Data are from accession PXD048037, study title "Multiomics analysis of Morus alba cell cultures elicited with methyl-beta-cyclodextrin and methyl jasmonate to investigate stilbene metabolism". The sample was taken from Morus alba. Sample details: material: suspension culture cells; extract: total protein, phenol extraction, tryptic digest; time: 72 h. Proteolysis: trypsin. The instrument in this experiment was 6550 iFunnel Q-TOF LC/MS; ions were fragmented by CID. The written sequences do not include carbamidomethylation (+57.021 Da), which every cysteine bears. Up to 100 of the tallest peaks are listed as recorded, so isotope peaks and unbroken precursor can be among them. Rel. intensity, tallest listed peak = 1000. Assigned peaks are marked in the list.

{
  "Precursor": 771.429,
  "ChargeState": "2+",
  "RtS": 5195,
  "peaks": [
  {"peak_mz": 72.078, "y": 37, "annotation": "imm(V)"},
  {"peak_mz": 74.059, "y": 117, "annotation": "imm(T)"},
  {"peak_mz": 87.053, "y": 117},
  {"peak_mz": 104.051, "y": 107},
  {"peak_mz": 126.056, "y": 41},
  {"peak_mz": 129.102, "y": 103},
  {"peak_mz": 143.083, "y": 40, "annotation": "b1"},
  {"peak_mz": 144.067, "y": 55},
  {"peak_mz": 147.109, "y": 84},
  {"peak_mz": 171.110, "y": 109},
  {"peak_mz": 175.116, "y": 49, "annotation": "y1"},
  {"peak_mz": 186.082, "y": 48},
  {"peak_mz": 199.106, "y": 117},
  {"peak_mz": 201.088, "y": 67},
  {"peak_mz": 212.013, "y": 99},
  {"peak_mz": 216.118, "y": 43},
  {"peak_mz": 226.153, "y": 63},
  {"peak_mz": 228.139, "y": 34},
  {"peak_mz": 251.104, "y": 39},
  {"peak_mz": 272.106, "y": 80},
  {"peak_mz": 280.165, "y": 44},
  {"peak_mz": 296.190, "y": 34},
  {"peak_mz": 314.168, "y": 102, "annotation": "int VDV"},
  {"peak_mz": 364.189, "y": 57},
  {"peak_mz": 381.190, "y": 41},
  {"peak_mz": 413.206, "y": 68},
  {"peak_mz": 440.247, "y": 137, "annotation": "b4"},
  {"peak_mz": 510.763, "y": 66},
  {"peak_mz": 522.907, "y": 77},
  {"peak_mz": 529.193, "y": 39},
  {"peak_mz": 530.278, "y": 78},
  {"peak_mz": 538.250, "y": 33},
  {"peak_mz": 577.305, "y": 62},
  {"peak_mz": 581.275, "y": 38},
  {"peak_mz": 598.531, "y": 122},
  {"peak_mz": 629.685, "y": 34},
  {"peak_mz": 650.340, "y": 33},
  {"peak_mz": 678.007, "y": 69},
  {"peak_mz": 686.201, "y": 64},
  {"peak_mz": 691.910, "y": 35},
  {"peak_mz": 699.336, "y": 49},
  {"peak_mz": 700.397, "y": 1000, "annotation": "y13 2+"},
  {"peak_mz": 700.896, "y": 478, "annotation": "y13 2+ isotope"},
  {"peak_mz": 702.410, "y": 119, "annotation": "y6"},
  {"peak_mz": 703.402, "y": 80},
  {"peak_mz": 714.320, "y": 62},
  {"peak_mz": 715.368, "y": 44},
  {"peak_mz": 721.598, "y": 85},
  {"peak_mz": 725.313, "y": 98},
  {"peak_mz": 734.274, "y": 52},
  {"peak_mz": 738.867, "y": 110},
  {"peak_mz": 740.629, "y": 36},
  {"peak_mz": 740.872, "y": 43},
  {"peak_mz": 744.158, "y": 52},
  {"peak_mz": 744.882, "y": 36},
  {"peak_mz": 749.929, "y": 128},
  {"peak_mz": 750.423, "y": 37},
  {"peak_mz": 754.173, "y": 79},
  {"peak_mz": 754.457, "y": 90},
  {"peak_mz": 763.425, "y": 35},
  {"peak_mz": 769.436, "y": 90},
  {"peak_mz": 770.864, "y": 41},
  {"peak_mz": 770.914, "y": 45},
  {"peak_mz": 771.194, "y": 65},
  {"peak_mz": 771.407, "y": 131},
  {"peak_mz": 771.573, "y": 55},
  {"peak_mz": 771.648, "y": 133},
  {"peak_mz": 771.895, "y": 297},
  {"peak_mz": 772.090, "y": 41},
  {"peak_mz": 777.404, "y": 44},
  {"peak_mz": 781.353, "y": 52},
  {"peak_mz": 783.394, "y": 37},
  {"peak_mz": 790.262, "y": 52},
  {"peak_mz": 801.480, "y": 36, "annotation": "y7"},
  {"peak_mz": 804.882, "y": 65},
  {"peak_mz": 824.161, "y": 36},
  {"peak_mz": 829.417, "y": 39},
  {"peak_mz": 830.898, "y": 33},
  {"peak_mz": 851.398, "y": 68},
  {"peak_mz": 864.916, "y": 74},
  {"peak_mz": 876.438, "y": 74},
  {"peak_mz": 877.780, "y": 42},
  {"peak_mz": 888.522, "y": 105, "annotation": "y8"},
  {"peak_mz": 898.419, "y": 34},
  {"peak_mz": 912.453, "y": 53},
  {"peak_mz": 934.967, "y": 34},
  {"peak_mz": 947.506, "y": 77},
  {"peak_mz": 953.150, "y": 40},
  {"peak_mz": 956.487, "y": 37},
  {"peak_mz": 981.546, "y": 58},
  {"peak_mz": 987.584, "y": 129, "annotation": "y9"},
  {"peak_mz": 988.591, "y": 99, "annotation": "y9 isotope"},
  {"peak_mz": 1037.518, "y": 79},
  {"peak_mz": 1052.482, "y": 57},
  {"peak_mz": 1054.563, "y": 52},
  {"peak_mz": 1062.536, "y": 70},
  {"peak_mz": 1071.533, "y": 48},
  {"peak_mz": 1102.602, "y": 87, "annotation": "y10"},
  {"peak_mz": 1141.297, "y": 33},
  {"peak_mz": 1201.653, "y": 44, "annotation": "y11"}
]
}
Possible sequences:
  (+43.01)-VPTVDVSVVDLTVR - 85%
Modified residues: carbamylation on the N-terminus
Chemical formula: C67H116N18O23
Monoisotopic mass: 1540.8461 Da
Backbone bonds with an ion: 8 of 13
Measured neutral mass: 1540.843 Da
Residues the ladder does not order: P2-T3, V9-V13